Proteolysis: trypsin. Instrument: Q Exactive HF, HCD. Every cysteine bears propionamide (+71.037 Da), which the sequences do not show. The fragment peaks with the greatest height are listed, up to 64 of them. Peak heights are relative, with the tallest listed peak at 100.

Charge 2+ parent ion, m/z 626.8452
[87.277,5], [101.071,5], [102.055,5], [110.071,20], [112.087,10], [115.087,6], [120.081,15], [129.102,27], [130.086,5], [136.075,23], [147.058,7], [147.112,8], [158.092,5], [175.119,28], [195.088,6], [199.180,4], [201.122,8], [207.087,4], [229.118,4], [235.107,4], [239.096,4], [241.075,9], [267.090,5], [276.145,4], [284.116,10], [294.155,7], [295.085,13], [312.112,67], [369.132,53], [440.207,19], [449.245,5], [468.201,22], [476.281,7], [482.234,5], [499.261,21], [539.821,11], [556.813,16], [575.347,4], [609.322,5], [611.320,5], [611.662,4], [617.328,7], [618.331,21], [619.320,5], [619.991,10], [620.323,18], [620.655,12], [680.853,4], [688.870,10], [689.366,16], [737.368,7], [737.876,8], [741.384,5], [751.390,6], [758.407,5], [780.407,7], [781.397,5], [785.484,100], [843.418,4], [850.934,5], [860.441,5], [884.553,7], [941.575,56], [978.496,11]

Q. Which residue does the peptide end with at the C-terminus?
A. R = arginine.

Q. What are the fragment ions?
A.
  175.119 y1
  476.281 y4
  575.347 y5
  785.484 y7
  884.553 y8
  941.575 y9
  539.821 y10^2
  312.112 b2
  369.132 b3
  468.201 b4
  158.092 y1-NH3
  860.441 b8-H2O
  147.058 a1
  284.116 a2
  440.207 a4
  618.331 precursor-NH3^2
  195.088 internal HG
  201.122 internal VT
  294.155 internal HGV
  110.071 imm. H
  112.087 imm. R-NH3

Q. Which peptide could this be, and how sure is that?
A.
1) CHGVPLVTISR [0.99]

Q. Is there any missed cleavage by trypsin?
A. The peptide contains none.

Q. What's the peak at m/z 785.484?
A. m/z 785.484 = y7; the last 7 residues (PLVTISR), charge 1+.